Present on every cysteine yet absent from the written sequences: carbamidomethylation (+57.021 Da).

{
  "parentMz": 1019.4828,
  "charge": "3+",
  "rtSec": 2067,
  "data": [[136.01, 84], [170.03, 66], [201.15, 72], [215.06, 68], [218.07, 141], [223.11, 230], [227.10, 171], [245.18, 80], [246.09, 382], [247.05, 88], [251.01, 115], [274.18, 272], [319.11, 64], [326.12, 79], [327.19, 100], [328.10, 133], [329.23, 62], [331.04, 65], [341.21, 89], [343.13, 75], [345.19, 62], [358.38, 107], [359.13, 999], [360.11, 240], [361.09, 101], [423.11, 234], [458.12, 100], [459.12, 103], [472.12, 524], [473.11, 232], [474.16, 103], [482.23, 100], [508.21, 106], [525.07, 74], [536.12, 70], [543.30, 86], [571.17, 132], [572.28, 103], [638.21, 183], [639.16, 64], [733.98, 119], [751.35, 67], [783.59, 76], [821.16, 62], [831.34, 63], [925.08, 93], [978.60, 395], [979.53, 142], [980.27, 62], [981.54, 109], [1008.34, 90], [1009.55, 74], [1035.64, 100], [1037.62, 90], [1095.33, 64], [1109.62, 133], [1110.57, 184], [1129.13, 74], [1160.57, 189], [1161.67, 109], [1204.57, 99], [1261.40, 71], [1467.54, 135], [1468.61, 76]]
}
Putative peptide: SYGDINSTGSLLSDLSITHSEDDFLDVR, probability 90%
Backbone bonds with an ion: 7 of 27 | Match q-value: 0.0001 | Neutral mass: 3055.427 Da | Order not fixed by the main ion series: S1-Y2, G3-D4, N6-S7, T8-L12, S13-S20, E21-D26, V27-R28
Assignments:
y2	274.18
y8	1008.34
y16^2+	925.08
y21^2+	1160.57
y23^2+	1261.40
b2	251.01
b4	423.11
b5	536.12
b8-NH3	821.16
a2	223.11
a5	508.21
y17^2+ or b19^2+	981.54
b23^2+ or y22^2+	1204.57
imm(Y)	136.01

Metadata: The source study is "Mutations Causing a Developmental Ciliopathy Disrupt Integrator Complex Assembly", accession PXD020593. The study's record names Drosophila melanogaster and Homo sapiens. Experimental condition: strain: S2. Digestion: trypsin. Mass spectrometer used: Orbitrap Fusion. Fragment masses are of low resolution, good to about 0.5 m/z.